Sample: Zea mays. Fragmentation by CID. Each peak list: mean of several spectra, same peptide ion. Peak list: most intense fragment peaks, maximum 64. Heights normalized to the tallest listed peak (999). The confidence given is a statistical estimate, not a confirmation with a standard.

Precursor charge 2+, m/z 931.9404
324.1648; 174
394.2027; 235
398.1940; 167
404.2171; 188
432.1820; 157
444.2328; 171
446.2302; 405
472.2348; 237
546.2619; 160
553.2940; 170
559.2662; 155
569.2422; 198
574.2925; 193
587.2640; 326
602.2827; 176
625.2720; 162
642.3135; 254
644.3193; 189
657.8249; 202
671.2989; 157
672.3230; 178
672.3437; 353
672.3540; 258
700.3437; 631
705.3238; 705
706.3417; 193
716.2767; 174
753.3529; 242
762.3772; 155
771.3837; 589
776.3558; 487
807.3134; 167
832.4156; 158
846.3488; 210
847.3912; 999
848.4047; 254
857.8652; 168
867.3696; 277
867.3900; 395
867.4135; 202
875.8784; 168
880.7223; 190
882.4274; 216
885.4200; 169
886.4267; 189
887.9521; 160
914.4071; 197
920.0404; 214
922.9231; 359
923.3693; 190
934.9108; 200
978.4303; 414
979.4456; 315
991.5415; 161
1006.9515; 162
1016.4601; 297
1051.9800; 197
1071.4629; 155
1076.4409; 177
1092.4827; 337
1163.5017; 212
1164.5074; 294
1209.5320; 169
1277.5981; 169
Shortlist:
#1 AVTAEDLANMAAMQNQGK	firm, 99%
Mods: none | Chemical formula: C75H127N23O28S2 | Calculated monoisotopic mass: 1861.8662 Da | Residues whose order the peaks leave open: A1-E5, N15-K18
Peak labels: y8 at 847.3912; y6 at 705.3238; b7 at 700.3437; b8 at 771.3837; y7 at 776.3558; y9 at 978.4303; y4 at 446.2302; prec-H2O++ at 922.9231; a7 at 672.3437; y10 at 1092.4827; b6 at 587.2640; y9 isotope at 979.4456; b10 at 1016.4601; y11 isotope at 1164.5074; y8 isotope at 848.4047; b8-H2O at 753.3529; b5 at 472.2348; y11 at 1163.5017; b9-H2O at 867.4135; b6-H2O at 569.2422; y5 at 574.2925; b9 isotope at 886.4267; a5 at 444.2328; b9 at 885.4200; a6 at 559.2662